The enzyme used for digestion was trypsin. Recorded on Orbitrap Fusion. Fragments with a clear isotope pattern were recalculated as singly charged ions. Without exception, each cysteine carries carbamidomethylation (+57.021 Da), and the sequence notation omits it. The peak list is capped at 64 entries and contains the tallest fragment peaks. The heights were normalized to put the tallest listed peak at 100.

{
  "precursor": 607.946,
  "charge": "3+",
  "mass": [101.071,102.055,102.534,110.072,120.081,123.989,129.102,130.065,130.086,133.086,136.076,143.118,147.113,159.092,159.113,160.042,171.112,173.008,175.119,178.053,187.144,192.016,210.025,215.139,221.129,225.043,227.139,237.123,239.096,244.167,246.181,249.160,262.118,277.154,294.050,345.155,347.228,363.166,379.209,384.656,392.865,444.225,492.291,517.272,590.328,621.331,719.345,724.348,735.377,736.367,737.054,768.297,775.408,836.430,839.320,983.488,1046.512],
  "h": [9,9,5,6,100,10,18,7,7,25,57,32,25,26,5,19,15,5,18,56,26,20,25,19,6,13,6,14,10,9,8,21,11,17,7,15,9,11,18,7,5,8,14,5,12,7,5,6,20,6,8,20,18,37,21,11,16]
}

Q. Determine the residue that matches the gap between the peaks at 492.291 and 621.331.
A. That is a gap of 129.040, so it matches glutamate (E) (residue mass 129.043).

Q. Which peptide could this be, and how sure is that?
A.
* M(+15.99)HGPEEAAFTNELFGR	almost certain

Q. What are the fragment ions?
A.
| m/z | ion |
|---|---|
| 120.081 | immonium F |
| 836.430 | y7+ |
| 839.320 | b8+ |
| 768.297 | b7+ |
| 735.377 | y6+ |
| 175.119 | y1+ |
| 379.209 | y3+ |
| 345.155 | internal FTN-H2O |
| 492.291 | y4+ |
| 363.166 | internal FTN |
| 983.488 | y8+ |
| 102.055 | immonium E |
| 384.656 | b7++ |
| 621.331 | y5+ |
| 110.072 | immonium H |

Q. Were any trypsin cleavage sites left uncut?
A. No site was missed.

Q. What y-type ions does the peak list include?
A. y1, y3, y4, y5, y6, y7 and y8.

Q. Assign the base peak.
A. m/z 120.081: immonium F, the immonium ion of phenylalanine.